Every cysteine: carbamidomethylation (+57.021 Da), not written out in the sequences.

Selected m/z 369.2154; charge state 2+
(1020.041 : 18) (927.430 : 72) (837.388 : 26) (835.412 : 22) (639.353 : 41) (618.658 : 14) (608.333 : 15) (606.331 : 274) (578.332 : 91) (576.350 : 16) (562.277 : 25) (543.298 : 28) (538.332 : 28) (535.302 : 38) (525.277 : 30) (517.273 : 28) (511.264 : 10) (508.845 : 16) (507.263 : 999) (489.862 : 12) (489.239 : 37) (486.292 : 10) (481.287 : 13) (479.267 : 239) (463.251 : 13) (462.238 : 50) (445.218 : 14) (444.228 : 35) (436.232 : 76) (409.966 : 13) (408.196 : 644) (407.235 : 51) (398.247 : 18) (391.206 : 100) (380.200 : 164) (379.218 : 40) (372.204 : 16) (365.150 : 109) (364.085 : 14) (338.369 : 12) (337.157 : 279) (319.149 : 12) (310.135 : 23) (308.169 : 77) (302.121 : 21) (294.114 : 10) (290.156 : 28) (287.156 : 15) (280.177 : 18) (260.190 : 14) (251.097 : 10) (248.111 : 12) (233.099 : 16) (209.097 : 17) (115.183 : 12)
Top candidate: AQHAVVL (prob. 95%)
Mods: none
Monoisotopic mass: 736.4232 Da
Intensity explained: 71%
Taxon: Periconia digitata
Peptide ends: one end was not made by the enzyme
Fragment annotation: 538.332 is y(5), 337.157 is b(3), 408.196 is b(4), 507.263 is b(5), 606.331 is b(6), 319.149 is b(3)-18, 380.200 is a(4), 479.267 is a(5), 578.332 is a(6), 308.169 is int. HAV, 407.235 is int. HAVV

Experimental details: Derived from Periconia digitata. Sample conditions: strain: Y3 (CNCM I-4278); material: mycelium. enzyme=trypsin. Source instrument: timsTOF Pro.